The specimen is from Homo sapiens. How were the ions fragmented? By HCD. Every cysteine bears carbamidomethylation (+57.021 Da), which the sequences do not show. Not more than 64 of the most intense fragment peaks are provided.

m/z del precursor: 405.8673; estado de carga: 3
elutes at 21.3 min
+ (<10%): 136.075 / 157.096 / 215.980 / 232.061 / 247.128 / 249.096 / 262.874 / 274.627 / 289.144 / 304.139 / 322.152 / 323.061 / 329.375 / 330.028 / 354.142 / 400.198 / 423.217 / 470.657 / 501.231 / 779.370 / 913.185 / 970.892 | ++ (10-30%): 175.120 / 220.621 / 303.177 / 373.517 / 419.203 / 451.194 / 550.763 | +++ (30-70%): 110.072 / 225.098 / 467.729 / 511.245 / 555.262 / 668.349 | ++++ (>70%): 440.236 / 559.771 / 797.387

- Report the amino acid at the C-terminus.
  That is arginine (R).

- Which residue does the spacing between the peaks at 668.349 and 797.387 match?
  Spacing 129.038 -> glutamate (E), residue mass 129.043.

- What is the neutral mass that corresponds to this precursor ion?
  The neutral mass is 1214.580 Da, from (m/z − 1.00728) × 3.

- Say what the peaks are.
  y1+ = 175.12, y2+ = 303.18, y3+ = 440.24, y3++ = 220.62, y4+ = 555.26, y5+ = 668.35, y6+ = 797.39, y7++ = 467.73, y8++ = 511.25, y9++ = 559.77, y9+++ = 373.52, b4+ = 419.20, b5++ = 274.63, y6-H2O+ = 779.37, y9-H2O++ = 550.76, internal-SH = 225.10, internal-PSH-H2O = 304.14, internal-PSH = 322.15, internal-SHE = 354.14, internal-PSHE = 451.19, imm. H = 110.07

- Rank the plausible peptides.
  PPSHELDHQR
Match confidence: 99%
Lower-ranked matches: none in contention